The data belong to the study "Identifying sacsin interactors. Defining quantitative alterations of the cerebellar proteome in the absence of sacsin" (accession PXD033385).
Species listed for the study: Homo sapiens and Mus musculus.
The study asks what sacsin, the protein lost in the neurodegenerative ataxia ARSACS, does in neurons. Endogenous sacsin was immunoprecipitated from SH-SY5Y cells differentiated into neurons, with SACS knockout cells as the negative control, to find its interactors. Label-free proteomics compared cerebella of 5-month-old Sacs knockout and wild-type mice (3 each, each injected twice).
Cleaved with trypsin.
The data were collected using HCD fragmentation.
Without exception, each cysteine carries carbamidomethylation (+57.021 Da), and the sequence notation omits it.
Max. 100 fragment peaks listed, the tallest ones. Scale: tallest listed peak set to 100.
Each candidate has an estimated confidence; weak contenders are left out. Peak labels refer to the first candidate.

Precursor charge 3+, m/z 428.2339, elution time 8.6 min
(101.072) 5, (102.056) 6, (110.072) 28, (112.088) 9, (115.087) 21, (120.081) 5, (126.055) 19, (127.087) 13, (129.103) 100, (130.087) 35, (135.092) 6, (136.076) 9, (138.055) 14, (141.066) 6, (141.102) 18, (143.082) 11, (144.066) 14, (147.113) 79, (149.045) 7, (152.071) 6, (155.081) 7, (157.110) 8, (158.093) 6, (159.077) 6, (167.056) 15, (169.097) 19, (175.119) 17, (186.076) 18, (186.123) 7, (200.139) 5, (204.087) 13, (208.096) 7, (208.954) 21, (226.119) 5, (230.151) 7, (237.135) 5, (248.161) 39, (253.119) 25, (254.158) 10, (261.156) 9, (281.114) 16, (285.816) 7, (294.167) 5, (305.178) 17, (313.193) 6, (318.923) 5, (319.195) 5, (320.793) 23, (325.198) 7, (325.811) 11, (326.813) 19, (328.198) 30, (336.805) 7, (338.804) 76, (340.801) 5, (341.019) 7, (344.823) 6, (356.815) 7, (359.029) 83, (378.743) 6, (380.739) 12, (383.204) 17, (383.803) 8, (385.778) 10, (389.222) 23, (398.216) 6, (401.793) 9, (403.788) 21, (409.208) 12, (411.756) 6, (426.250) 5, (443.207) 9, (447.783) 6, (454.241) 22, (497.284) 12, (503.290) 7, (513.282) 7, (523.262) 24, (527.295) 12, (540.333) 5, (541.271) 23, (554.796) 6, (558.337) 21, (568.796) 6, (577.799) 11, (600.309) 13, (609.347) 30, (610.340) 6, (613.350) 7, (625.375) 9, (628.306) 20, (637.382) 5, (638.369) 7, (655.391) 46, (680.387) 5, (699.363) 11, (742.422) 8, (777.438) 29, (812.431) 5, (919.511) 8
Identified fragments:
147.113: y1
558.337: y5
655.391: y6
328.198: y6^2
742.422: y7
254.158: b2
383.204: b3
454.241: b4
541.271: b5
628.306: b6
568.796: b11^2
129.103: y1-H2O
130.087: y1-NH3
637.382: y6-H2O
638.369: y6-NH3
319.195: y6-H2O^2
812.431: y8-NH3
554.796: y11-H2O^2
237.135: b2-NH3
523.262: b5-H2O
426.250: a4
513.282: a5
600.309: a6
325.198: int PAR
102.056: imm. E
112.088: imm. R-NH3
Top hit: RPEASSPARPSK (confidence 0.99)
Modified residues: none | Precursor error: +0.7 ppm | Matched intensity: 34% | Bonds covered: 7 of 11 | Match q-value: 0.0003 | Protein: Receptor-type tyrosine-protein phosphatase N2 (PTPRN2, Q92932) | Location: 119-130 | Species: Homo sapiens | Observed mass: 1281.680 Da